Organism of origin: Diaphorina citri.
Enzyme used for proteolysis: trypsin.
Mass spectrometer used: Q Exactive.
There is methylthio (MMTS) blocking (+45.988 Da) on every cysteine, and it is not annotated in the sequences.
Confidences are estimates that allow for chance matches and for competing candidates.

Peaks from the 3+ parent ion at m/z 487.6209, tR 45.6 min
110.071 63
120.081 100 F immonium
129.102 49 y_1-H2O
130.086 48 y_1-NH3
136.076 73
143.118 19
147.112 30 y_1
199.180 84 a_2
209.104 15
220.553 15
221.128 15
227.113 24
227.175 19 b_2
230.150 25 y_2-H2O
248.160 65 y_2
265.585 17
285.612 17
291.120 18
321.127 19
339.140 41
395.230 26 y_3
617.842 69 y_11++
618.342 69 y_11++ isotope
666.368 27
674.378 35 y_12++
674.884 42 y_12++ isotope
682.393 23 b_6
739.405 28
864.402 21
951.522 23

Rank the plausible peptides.
LLSRPDLGITFTK
Estimated probability: 0.99

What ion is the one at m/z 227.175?
m/z 227.175 = b_2; the first 2 residues (LL), charge 1+.